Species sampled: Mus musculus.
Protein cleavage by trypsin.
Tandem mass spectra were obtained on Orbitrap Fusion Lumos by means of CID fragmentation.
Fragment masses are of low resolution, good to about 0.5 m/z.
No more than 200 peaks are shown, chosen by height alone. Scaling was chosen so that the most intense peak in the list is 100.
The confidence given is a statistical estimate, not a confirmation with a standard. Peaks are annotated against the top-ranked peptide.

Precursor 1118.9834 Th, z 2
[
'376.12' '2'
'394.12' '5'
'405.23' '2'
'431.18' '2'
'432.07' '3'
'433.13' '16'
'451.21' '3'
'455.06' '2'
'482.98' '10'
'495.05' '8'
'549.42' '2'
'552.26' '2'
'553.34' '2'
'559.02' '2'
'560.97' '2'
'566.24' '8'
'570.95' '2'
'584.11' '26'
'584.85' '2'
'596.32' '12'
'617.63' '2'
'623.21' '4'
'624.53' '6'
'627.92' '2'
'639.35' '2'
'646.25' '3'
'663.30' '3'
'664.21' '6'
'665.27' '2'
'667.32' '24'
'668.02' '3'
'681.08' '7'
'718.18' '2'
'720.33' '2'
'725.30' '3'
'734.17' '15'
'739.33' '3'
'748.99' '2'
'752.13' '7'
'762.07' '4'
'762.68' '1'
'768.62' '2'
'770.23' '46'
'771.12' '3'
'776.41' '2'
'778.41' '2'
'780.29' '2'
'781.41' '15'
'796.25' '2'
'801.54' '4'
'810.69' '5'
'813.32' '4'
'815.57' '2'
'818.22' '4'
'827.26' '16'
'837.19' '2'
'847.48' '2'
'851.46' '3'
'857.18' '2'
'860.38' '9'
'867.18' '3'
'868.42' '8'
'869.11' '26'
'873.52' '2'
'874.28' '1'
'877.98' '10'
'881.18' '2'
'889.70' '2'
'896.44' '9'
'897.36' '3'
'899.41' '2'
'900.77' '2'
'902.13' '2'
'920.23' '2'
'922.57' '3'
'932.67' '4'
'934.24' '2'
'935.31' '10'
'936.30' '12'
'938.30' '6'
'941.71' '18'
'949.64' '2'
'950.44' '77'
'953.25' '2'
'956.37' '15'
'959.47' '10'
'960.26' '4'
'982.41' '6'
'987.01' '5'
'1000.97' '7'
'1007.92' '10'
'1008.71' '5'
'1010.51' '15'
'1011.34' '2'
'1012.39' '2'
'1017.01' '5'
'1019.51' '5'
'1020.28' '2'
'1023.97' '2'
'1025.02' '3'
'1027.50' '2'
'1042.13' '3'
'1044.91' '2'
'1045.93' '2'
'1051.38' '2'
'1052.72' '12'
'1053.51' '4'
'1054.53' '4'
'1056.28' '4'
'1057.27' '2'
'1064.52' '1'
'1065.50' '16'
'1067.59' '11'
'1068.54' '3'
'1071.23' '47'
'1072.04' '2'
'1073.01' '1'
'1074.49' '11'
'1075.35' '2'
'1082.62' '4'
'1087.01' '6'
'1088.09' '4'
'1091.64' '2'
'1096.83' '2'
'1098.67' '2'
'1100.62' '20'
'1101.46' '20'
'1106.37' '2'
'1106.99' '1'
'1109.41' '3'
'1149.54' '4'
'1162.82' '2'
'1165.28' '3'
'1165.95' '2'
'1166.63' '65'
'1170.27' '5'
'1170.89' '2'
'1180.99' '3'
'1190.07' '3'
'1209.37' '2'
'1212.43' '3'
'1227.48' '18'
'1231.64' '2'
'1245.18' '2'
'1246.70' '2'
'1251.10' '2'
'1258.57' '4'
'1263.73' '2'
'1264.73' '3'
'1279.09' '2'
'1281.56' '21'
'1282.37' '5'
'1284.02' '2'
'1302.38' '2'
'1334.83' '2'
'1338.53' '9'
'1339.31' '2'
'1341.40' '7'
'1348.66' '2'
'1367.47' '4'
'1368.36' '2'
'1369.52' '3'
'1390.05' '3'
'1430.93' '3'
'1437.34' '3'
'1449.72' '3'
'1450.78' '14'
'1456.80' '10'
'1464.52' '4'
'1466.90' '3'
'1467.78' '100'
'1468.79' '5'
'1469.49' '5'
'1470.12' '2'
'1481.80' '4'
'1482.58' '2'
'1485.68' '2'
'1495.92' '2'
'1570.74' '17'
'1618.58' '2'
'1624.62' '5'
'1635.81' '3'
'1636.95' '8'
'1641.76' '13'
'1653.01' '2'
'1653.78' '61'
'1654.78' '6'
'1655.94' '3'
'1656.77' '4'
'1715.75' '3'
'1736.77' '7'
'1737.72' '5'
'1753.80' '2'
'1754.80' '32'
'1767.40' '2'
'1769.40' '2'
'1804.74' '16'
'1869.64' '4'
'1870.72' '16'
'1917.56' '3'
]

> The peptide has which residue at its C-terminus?
That is alanine (A).

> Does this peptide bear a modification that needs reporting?
Yes, report a TMTpro tag on the N-terminus.

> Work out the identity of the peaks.
584.11 y5
770.23 y6
956.37 y8
1071.23 y9
1227.48 y11
1570.74 y14
1641.76 y15
1804.74 y16
433.13 b1
596.32 b2
667.32 b3
781.41 b4
896.44 b5
1010.51 b6
1067.59 b7
1166.63 b8
1281.56 b9
1338.53 b10
1467.78 b11
1653.78 b12
1754.80 b13
566.24 y5-H2O
938.30 y8-H2O
1624.62 y15-NH3
1149.54 b8-NH3
1449.72 b11-H2O
1635.81 b12-H2O
1736.77 b13-H2O
868.42 a5
982.41 a6
771.12 y6 iso1
897.36 b5 iso1
1011.34 b6 iso1
1068.54 b7 iso1
1072.04 y9 iso1
1282.37 b9 iso1
1468.79 b11 iso1
1654.78 b12 iso1

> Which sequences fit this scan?
[TMTpro]-QYANDNGVDGEWTYDDA
Confidence: 99%
Other possibilities: none in contention

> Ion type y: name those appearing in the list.
y5, y6, y8, y9, y11, y14, y15 and y16.